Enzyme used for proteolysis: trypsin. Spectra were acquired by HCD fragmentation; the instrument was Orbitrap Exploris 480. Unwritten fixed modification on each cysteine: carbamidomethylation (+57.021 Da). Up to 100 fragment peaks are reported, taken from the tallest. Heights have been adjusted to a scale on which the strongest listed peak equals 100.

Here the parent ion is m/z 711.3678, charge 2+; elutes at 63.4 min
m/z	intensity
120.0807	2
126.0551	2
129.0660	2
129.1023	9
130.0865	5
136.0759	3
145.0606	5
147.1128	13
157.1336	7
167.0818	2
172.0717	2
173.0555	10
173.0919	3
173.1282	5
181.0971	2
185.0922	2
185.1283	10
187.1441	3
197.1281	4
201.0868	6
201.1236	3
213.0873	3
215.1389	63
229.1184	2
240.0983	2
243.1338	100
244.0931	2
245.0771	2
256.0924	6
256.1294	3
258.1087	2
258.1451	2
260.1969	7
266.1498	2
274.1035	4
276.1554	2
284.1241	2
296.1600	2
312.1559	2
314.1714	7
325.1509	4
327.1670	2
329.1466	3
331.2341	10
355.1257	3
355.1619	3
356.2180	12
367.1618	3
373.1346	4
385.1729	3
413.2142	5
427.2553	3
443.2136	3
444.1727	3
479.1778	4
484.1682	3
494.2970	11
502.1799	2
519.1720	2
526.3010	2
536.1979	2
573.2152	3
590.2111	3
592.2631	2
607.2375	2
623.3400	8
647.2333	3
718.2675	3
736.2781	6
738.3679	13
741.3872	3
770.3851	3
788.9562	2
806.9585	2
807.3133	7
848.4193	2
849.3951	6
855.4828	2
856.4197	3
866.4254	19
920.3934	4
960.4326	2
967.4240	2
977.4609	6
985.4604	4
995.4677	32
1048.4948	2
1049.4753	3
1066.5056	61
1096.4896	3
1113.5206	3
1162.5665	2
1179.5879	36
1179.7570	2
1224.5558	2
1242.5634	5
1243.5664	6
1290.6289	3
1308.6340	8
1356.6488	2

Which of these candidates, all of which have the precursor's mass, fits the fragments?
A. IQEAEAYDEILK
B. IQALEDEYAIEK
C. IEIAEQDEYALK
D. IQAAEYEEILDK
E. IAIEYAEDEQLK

Best fit: C

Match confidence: 90%
Peaks accounted for:
m/z 243.1338: b2
m/z 215.1389: a2
m/z 1066.5056: y9
m/z 1179.5879: y10
m/z 995.4677: y8
m/z 866.4254: y7
m/z 738.3679: y6
m/z 147.1128: y1
m/z 356.2180: b3
m/z 494.2970: y4
m/z 331.2341: y3
m/z 185.1283: int. IA
m/z 129.1023: y1-H2O
m/z 623.3400: y5
m/z 1308.6340: y11
m/z 157.1336: int. IA-CO
m/z 260.1969: y2
m/z 314.1714: int. EIA
m/z 201.0868: int. AE
m/z 849.3951: y7-NH3
m/z 977.4609: y8-H2O
m/z 130.0865: y1-NH3
m/z 479.1778: int. DEYA
m/z 373.1346: int. EQD
m/z 444.1727: int. AEQD
m/z 136.0759: imm(Y)
m/z 329.1466: int. AEQ
m/z 173.0919: int. AE-CO
m/z 1290.6289: y11-H2O
m/z 427.2553: b4
m/z 443.2136: int. EIAE
m/z 1049.4753: y9-NH3
m/z 355.1257: int. EQD-H2O
m/z 240.0983: int. EQ-H2O
m/z 296.1600: int. EIA-H2O
m/z 848.4193: y7-H2O
m/z 244.0931: int. QD
m/z 245.0771: int. DE
m/z 502.1799: int. EQDE
m/z 258.1087: int. EQ
m/z 1048.4948: y9-H2O
m/z 1162.5665: y10-NH3
m/z 536.1979: int. QDEY